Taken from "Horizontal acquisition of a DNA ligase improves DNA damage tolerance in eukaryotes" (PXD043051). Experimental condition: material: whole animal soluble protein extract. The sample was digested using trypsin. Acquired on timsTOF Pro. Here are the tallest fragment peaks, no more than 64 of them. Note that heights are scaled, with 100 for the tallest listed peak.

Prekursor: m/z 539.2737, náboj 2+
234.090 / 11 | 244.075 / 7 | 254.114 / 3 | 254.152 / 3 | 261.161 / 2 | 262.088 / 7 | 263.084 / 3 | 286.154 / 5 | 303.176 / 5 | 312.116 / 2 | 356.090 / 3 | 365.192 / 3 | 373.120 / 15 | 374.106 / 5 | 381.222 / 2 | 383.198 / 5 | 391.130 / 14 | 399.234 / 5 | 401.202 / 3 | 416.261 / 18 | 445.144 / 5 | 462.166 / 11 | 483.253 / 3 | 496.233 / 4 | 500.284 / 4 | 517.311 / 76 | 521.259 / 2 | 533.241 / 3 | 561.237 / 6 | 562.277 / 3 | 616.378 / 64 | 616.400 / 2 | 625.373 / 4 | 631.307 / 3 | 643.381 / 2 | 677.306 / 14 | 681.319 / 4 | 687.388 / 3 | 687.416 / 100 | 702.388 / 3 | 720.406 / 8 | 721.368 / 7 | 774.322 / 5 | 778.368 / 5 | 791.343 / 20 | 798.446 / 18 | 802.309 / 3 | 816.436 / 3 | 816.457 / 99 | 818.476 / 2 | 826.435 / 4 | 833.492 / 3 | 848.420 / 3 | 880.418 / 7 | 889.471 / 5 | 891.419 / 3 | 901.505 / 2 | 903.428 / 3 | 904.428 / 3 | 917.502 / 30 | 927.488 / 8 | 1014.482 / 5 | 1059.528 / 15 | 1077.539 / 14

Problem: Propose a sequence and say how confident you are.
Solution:
  C[Carbamidomethyl]TEAVTIQR (very strong, 99%)

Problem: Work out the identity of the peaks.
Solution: 303.176 y(2)+, 416.261 y(3)+, 517.311 y(4)+, 616.378 y(5)+, 687.416 y(6)+, 816.457 y(7)+, 917.502 y(8)+, 262.088 b(2)+, 391.130 b(3)+, 462.166 b(4)+, 561.237 b(5)+, 903.428 b(8)+, 286.154 y(2)-NH3+, 399.234 y(3)-NH3+, 500.284 y(4)-NH3+, 798.446 y(7)-H2O+, 244.075 b(2)-H2O+, 373.120 b(3)-H2O+, 234.090 a(2)+, 533.241 a(5)+, 1077.539 p+, 401.202 internal TEAV, 904.428 b(8)+ iso1

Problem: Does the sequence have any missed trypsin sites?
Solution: None.

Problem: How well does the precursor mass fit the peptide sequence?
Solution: Error +4.1 ppm vs. calculated m/z 539.2715.

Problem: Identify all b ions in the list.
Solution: b2, b3, b4, b5 and b8.